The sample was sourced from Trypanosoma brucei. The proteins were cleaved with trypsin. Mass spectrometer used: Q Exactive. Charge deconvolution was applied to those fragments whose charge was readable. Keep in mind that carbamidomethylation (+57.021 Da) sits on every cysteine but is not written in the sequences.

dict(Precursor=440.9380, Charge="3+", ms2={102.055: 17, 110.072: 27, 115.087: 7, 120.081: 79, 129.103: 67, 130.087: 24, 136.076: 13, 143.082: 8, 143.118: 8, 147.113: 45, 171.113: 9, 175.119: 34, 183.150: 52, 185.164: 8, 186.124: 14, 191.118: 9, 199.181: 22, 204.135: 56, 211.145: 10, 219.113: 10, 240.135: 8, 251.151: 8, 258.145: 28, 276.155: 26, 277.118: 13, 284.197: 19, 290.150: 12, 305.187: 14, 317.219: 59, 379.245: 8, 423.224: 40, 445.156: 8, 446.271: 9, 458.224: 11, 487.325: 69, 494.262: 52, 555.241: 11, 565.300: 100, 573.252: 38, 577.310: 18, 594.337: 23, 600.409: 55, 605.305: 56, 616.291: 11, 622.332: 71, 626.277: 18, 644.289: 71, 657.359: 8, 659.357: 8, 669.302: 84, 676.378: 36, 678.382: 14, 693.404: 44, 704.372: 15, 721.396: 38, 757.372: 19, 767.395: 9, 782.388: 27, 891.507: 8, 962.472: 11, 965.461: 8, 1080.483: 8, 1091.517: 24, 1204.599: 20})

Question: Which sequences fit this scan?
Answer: {"KLHNEVLGILGK": "99%"}

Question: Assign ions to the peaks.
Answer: 102.055 = imm(E); 110.072 = imm(H); 129.103 = y1-H2O; 130.087 = y1-NH3; 147.113 = y1; 186.124 = y2-H2O; 204.135 = y2; 284.197 = LGI internal; 317.219 = y3; 379.245 = b3; 487.325 = y5; 594.337 = a5; 600.409 = y6; 605.305 = b5-NH3; 622.332 = b5; 693.404 = a6; 704.372 = b6-NH3; 721.396 = b6; 891.507 = b8

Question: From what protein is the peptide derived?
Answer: MIF4G domain-containing protein (Tb08.29H22.940, Q57VY5), residues 149 to 160.